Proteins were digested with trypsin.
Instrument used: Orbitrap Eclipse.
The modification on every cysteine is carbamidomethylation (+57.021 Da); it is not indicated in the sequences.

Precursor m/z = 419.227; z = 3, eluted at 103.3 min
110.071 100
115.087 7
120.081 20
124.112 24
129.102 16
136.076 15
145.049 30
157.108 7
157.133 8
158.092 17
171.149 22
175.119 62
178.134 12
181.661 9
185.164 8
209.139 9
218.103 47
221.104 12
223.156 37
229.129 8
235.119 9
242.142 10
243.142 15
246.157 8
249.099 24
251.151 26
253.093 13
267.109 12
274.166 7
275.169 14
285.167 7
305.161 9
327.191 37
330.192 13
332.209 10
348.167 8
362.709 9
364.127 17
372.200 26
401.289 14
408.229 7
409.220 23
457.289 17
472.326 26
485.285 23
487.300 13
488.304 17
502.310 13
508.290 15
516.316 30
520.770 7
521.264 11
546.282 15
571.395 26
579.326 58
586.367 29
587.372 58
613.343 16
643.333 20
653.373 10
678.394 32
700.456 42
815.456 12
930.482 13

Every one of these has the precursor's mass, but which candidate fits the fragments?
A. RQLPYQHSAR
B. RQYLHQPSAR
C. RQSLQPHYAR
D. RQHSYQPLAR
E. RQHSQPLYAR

Best fit: C

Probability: 0.99
Peak identities: 175.119 y1 | 246.157 y2 | 409.220 y3 | 546.282 y4 | 643.333 y5 | 285.167 b2 | 372.200 b3 | 485.285 b4 | 243.142 b4++ | 613.343 b5 | 157.108 y1-H2O | 158.092 y1-NH3 | 229.129 y2-NH3 | 457.289 a4 | 110.071 Imm-H | 136.076 Imm-Y
Probably mixed in: VVQDHVASVFR, 3+, precursor 419.56. Ions: 508.290 y4 | 579.326 y5 | 678.394 y6 | 815.456 y7 | 930.482 y8